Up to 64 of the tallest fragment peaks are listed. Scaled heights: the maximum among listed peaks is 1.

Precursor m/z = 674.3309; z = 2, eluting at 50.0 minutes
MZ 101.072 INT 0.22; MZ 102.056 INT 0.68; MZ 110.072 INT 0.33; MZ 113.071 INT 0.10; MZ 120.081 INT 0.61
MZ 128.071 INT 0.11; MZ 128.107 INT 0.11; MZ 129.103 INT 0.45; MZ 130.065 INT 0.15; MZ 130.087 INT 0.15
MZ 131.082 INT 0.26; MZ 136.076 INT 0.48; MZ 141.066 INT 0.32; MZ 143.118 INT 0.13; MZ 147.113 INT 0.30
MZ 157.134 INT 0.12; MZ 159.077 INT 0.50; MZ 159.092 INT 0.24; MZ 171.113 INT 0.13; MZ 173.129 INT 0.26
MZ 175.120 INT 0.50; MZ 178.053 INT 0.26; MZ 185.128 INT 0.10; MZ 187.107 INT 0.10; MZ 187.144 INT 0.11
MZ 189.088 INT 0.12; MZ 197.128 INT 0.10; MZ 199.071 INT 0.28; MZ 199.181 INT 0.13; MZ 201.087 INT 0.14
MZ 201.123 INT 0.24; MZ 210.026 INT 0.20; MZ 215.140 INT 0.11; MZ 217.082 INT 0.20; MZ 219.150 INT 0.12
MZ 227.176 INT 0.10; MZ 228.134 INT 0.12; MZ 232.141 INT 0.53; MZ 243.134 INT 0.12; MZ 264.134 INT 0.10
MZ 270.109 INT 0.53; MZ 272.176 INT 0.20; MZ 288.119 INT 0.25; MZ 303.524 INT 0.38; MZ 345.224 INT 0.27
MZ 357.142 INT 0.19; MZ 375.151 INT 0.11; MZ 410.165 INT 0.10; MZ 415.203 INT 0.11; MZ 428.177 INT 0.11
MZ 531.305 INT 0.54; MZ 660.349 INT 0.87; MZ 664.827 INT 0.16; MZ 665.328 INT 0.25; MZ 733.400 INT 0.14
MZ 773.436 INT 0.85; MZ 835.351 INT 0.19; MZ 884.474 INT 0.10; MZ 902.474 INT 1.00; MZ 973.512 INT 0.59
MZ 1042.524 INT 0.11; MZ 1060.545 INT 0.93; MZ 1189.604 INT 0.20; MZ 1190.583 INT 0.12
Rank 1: ASESAEIEWLGR (confident)
Monoisotopic mass: 1346.6466 Da | Explained intensity: 62% | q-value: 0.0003 | Protein: acetate--CoA ligase (acsA, A0ABT6TID4) | Residues whose order the peaks leave open: A1-S2
Peak labels:
| m/z | ion |
|---|---|
| 102.056 | immonium E |
| 131.082 | a2 |
| 141.066 | b2-H2O |
| 143.118 | LG-CO internal |
| 159.077 | b2 |
| 159.092 | immonium W |
| 171.113 | LG internal |
| 175.120 | y1 |
| 189.088 | SE-CO internal |
| 199.071 | SE-H2O internal |
| 201.087 | AE internal |
| 215.140 | EI-CO internal |
| 217.082 | SE internal |
| 232.141 | y2 |
| 243.134 | EI internal |
| 270.109 | b3-H2O |
| 288.119 | b3 |
| 345.224 | y3 |
| 357.142 | b4-H2O |
| 375.151 | b4 |
| 428.177 | b5-H2O |
| 531.305 | y4 |
| 660.349 | y5 |
| 665.328 | p-H2O^2+ |
| 773.436 | y6 |
| 884.474 | y7-H2O |
| 902.474 | y7 |
| 973.512 | y8 |
| 1042.524 | y9-H2O |
| 1060.545 | y9 |

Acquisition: The biological material was derived from Cohnella sp. Sample details: strain: 56 VKM B-36720; genome: JAZDQE000000000; material: culture supernatant (secretome); extract: in-gel tryptic digest. The protease used was trypsin. Mass spectrometer: Q Exactive HF. Fragmentation method: HCD.